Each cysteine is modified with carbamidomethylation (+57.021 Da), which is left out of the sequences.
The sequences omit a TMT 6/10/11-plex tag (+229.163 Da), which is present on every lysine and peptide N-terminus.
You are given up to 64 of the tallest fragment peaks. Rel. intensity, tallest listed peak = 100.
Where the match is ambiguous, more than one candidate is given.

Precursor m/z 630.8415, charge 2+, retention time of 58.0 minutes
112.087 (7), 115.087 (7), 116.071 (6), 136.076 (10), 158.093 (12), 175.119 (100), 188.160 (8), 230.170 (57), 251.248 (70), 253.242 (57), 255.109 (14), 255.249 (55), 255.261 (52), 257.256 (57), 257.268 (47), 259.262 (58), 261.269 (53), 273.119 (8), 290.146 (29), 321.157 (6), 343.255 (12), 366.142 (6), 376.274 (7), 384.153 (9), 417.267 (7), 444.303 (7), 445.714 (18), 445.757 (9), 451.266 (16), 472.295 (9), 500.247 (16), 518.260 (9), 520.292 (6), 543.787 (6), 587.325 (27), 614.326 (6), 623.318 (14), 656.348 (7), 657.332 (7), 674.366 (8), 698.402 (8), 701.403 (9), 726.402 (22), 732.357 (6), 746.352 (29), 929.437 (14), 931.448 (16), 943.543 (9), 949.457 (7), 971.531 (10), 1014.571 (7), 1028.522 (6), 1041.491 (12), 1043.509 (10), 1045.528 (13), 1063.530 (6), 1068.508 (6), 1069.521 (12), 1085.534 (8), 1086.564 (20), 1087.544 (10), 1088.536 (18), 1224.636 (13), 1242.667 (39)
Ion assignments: 175.119 [y(1) +R] | 290.146 [y(2) +D] | 518.260 [y(4) +VE] | 674.366 [y(5) +R] | 343.255 [b(1) +L] | 472.295 [b(2) +E] | 587.325 [b(3) +D] | 971.531 [b(6) +RVE] | 1086.564 [b(7) +D] | 543.787 [b(7)^2+] | 158.093 [y(1)-NH3] | 273.119 [y(2)-NH3] | 500.247 [y(4)-H2O] | 656.348 [y(5)-H2O] | 657.332 [y(5)-NH3] | 726.402 [b(4)-NH3] | 444.303 [a(2)] | 943.543 [a(6)] | 112.087 [imm. R-NH3] | 230.170 [intact tag]
Best match: LEDRVEDR (prob. 99%)
Mods: only the fixed ones; Chemical formula: C49[13C]4H90N15[15N]O19; Precursor mass error: +0.9 ppm; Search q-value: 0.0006; Neutral mass: 1259.668 Da; Residues the ladder does not order: V5-E6

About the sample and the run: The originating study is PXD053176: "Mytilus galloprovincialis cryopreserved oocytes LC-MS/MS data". Organism(s): Mytilus galloprovincialis. Recorded for this sample: material: oocytes; multiplexed conditions: seawater control, DMSO 1.5 M, ethylene glycol 1.5 M, each cryoprotectant with flash freezing or monitored slow freezing; fraction: 2. Peptides were generated by digestion with trypsin. Instrument for these spectra: LTQ Orbitrap Elite.